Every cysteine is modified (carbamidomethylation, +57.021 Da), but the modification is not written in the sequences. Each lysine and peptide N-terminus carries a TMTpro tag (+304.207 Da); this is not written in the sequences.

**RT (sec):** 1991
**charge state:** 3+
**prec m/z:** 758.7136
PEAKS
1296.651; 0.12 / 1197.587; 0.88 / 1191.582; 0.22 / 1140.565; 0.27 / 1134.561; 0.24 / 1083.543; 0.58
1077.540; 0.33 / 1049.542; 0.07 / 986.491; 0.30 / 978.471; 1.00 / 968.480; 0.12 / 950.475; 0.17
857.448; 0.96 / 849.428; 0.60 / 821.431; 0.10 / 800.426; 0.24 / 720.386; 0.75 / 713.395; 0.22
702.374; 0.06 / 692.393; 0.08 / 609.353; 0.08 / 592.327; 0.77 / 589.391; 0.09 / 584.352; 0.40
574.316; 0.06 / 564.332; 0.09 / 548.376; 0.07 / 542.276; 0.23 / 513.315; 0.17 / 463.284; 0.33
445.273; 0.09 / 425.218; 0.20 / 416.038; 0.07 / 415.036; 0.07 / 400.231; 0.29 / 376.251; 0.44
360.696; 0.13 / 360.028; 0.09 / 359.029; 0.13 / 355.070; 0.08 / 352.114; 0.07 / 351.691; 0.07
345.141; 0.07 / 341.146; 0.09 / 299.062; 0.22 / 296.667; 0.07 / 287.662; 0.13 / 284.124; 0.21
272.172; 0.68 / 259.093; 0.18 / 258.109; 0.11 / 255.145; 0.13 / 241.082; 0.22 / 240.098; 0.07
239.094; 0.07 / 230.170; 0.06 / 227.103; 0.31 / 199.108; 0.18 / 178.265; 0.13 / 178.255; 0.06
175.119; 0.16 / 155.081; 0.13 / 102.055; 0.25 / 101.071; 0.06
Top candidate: ASEQEEVGGPEGSEALQPR (prob. 0.99)
PTMs: only the fixed ones; Theoretical neutral mass: 2273.1096 Da; Intensity explained: 87%; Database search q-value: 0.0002; Source protein: Nucleolar protein 3 (Nol3, Q9D1X0); Protein positions: 130-148; Protein's organism: Mus musculus
Ion assignments:
| m/z | ion |
|---|---|
| 978.471 | b6 |
| 857.448 | y8 |
| 1197.587 | y12 |
| 592.327 | b3 |
| 720.386 | b4 |
| 272.172 | y2 |
| 849.428 | b5 |
| 1083.543 | y10 |
| 376.251 | b1 |
| 584.352 | y5 |
| 1077.540 | b7 |
| 463.284 | b2 |
| 227.103 | int PE |
| 986.491 | y9 |
| 400.231 | y3 |
| 1140.565 | y11 |
| 102.055 | immonium E |
| 1134.561 | b8 |
| 800.426 | y7 |
| 542.276 | y10 2+ |
| 1191.582 | b9 |
| 713.395 | y6 |
| 241.082 | int EE-H2O |
| 284.124 | int GPE |
| 259.093 | int EE |
| 199.108 | int PE-CO |
| 513.315 | y4 |
| 950.475 | a6 |
| 175.119 | y1 |
| 255.145 | y2-NH3 |
| 155.081 | int GP |
| 968.480 | y9-H2O |
| 1296.651 | y13 |
| 258.109 | int EQ |
| 821.431 | a5 |
| 341.146 | int GGPE |
| 564.332 | a3 |
| 445.273 | b2-H2O |
| 692.393 | a4 |
| 1049.542 | a7 |
| 240.098 | int EQ-H2O |
| 345.141 | int SEQ |
| 574.316 | b3-H2O |
| 702.374 | b4-H2O |
| 101.071 | immonium Q |

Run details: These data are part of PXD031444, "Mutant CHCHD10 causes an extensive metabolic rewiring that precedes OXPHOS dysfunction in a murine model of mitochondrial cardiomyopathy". Material from Mus musculus was analysed. Protein cleavage by trypsin. The fragmentation method was HCD, and the measurements were made on Orbitrap Fusion Lumos.